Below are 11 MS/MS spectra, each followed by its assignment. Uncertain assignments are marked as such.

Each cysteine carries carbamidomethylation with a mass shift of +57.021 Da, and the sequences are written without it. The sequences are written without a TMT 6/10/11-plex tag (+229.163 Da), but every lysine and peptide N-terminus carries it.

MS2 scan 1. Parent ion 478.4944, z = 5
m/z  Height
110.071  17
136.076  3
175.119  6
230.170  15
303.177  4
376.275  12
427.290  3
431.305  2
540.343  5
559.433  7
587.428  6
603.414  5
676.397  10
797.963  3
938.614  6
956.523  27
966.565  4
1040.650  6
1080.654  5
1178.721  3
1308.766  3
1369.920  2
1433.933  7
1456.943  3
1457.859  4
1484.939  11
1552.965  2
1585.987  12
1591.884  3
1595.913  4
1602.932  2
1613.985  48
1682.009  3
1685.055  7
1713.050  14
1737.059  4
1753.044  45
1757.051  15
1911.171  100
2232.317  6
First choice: KPIGADSKEVHYK
Probability: 99%
Not ruled out: none found
Formula: C98[13C]16H186N22[15N]4O28; Error: +0.3 ppm
Identified fragments: imm H 110.07, imm Y 136.08, cleaved tag 230.17, y1 376.28, a1 559.43, b1 587.43, y3 676.40, b6 1040.65, a8 1456.94, b8 1484.94, a9 1585.99, y10 1591.88, b9 1613.99, a10 1685.06, b10 1713.05

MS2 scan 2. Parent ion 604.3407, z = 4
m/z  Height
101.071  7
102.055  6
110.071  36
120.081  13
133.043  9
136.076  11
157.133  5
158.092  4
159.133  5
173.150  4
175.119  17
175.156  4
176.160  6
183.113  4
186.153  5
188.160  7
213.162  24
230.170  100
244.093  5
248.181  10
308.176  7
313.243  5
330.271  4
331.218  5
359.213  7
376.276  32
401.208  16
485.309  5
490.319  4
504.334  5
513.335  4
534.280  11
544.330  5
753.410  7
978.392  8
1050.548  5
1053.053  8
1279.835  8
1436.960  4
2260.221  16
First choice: EMDEEDKAFKQK
Probability: 90%
Not ruled out: none found
Formula: C95[13C]16H180N20[15N]4O32S; Error: +0.1 ppm
Identified fragments: imm Q 101.07, imm E 102.06, imm F 120.08, cleaved tag 230.17, a1 331.22, b1 359.21, y1 376.28, y2 504.33, b6 978.39, y6 1436.96

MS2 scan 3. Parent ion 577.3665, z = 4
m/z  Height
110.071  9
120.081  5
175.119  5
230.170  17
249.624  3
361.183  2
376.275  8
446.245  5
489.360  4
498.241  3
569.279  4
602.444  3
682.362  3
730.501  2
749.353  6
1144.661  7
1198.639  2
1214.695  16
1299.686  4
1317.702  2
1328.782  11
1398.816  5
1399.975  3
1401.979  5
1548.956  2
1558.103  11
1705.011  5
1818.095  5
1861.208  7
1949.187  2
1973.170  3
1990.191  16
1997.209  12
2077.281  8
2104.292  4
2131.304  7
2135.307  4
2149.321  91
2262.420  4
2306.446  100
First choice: TDTSDKKLQLIK
Probability: 90%
Not ruled out: none found
Formula: C92[13C]16H188N20[15N]4O29; Error: -1.0 ppm
Identified fragments: cleaved tag 230.17, y1 376.28, b2 446.25, y2 489.36, y3 602.44, y4 730.50, b5 749.35, y7 1558.10, b9 1705.01, b10 1818.10, y10 1861.21, prec 2306.45

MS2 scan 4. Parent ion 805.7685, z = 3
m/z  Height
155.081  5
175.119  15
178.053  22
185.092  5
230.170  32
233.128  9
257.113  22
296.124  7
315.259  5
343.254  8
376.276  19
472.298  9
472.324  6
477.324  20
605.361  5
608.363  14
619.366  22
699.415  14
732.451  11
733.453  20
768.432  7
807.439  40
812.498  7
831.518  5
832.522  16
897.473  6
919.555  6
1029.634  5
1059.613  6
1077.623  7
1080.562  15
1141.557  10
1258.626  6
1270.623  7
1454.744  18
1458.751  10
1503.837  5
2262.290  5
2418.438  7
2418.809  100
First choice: LEFIVSTGPYPSESAMTK
Probability: 90%
Not ruled out: none found
Formula: C104[13C]8H177N21[15N]2O33S; Error: +1.1 ppm
Identified fragments: cleaved tag 230.17, a1 315.26, b1 343.25, y1 376.28, b2 472.30, y2 477.32, y3 608.36, b3 619.37, b4 732.45, b5 831.52

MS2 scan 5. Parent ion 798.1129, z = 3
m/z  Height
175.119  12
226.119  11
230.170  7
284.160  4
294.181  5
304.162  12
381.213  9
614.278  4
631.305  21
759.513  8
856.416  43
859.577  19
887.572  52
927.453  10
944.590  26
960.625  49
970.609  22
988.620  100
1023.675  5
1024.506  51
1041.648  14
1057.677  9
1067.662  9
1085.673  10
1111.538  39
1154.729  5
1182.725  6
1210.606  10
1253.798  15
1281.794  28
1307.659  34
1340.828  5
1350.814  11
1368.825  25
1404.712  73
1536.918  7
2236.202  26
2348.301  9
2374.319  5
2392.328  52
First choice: AKTQTPPVSPAPQPTEER
Probability: 99%
Not ruled out: none found
Formula: C99[13C]8H176N26[15N]2O33; Error: +0.2 ppm
Identified fragments: y1 175.12, internal PQ 226.12, cleaved tag 230.17, internal PVS 284.16, internal PPV 294.18, y2 304.16, internal PPVS 381.21, y5-NH3 614.28, y5 631.31, b3 759.51, y7 856.42, a4 859.58, b4 887.57, y8 927.45, a5 960.63, b5-H2O 970.61, b5 988.62, y9 1024.51, a6 1057.68, b6-H2O 1067.66, b6 1085.67, y10 1111.54, a7 1154.73, b7 1182.73, y11 1210.61, a8 1253.80, b8 1281.79, y12 1307.66, a9 1340.83, b9-H2O 1350.81, b9 1368.83, y13 1404.71, b11 1536.92, prec 2392.33

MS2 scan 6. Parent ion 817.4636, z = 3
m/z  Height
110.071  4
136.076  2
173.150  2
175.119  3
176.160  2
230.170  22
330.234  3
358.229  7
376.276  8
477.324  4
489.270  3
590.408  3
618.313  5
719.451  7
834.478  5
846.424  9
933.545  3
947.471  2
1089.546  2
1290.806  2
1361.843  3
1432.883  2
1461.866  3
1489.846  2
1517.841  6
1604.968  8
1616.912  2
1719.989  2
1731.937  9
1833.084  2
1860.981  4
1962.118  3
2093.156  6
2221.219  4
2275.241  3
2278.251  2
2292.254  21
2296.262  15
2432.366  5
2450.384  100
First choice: QMELDTAAAKVDELTK
Probability: 99%
Not ruled out: none found
Formula: C98[13C]12H187N22[15N]3O34S; Error: -0.7 ppm
Identified fragments: cleaved tag 230.17, a1 330.23, b1 358.23, y1 376.28, y2 477.32, b2 489.27, y3 590.41, b3 618.31, y4 719.45, y5 834.48, b5 846.42, y6 933.55, b6 947.47, b8 1089.55, y7 1290.81, y8 1361.84, y9 1432.88, a10 1489.85, b10 1517.84, y11 1604.97, b11 1616.91, y12 1719.99, b12 1731.94, y13 1833.08, b13 1860.98, y14 1962.12, y15 2093.16, prec 2450.38

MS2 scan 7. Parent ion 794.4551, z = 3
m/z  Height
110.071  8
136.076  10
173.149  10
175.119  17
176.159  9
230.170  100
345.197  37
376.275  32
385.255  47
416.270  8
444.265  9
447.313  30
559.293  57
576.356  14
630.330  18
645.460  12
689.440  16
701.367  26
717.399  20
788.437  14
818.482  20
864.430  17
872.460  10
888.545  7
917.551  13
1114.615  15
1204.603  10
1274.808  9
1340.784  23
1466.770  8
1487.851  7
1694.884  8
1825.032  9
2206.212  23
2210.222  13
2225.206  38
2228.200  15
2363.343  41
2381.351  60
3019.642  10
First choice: DKNSVFSVLDEEIAK
Probability: 85%
Not ruled out: none found
Formula: C98[13C]12H180N21[15N]3O33; Error: -1.0 ppm
Identified fragments: cleaved tag 230.17, b1 345.20, y1 376.28, y2 447.31, y4 689.44, y5 818.48, prec 2381.35

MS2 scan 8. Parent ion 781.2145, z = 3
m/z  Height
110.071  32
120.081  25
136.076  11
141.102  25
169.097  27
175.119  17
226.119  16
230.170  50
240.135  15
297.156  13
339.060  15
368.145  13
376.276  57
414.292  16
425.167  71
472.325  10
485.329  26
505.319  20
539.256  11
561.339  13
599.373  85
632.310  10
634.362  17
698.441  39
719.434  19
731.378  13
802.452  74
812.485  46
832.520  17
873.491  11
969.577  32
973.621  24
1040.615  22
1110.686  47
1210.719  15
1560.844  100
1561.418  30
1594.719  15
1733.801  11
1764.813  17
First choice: no confident match

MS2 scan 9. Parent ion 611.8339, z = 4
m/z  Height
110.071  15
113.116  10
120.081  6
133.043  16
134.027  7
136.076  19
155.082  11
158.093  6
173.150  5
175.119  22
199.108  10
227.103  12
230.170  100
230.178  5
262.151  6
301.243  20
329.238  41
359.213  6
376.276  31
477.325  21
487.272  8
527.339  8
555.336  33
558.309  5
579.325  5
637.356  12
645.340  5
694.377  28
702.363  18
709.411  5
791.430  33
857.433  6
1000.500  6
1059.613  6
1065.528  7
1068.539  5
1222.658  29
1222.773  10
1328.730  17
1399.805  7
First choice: unassigned

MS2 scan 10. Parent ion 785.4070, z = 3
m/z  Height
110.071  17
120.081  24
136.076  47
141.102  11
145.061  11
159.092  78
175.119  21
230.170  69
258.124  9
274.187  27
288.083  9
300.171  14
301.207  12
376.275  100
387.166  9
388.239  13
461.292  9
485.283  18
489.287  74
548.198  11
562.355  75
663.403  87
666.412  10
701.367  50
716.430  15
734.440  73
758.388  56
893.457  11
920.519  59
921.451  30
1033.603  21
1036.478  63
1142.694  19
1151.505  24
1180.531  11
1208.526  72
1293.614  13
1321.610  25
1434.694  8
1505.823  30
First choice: unidentified

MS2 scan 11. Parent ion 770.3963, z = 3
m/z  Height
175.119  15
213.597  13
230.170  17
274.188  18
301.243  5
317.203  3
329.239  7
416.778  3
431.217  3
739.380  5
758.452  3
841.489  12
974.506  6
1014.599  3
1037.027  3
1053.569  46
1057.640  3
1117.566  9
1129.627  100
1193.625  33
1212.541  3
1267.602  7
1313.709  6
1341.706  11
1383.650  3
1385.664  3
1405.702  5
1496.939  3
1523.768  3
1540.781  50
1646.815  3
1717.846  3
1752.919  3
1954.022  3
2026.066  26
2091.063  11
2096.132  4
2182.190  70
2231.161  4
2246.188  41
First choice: unknown

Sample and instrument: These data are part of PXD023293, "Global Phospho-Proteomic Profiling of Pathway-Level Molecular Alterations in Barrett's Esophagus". The sample is from Homo sapiens. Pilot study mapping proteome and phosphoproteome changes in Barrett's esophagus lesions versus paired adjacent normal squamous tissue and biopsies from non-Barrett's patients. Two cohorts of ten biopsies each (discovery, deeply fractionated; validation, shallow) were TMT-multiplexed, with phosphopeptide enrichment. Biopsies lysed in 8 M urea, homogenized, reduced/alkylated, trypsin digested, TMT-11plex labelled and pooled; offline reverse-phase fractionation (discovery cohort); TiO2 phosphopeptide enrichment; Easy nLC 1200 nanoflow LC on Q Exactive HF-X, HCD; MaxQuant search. Proteins were proteolysed with trypsin. Mass spectrometer: Q Exactive HF-X. Multiply charged fragments may be listed at their singly charged m/z, since the data were charge-deconvoluted.